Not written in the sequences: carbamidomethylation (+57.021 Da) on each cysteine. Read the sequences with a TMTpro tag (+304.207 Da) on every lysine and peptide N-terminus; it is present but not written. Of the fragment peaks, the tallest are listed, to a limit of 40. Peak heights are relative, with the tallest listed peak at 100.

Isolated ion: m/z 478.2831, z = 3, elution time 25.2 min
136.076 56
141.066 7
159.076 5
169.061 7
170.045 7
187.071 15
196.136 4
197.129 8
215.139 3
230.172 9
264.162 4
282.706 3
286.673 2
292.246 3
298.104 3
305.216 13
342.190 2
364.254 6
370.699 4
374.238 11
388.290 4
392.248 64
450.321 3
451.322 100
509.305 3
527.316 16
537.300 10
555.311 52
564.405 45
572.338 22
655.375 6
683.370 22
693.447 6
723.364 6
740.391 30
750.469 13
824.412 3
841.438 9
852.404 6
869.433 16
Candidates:
* SYQGELK: 99%
PTMs: only the fixed ones
Molecular formula: C52[13C]14H107N11[15N]4O19
Matched intensity: 83%
Bond coverage: 6 of 6
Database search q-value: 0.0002
From protein: Elongation factor G, mitochondrial (GFM1, Q96RP9)
Residues: 373-379
Taxon: Homo sapiens
Order not fixed by the main ion series: none
Peak labels: imm Y = 136.076 | internal-GE-CO = 159.076 | internal-GE-H2O = 169.061 | internal-GE = 187.071 | y2++ = 282.706 | tag ion = 305.216 | a1 = 364.254 | b1 = 392.248 | y1 = 451.322 | a2 = 527.316 | b2-H2O = 537.300 | b2 = 555.311 | y2 = 564.405 | a3 = 655.375 | b3 = 683.370 | y3 = 693.447 | b4-NH3 = 723.364 | b4 = 740.391 | y4 = 750.469 | a5 = 841.438 | b5-NH3 = 852.404 | b5 = 869.433

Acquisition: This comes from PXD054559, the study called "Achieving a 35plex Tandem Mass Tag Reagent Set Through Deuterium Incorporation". Organism(s): Homo sapiens. Sample details: material: cells. Enzyme used for proteolysis: trypsin. Precursors were fragmented using HCD.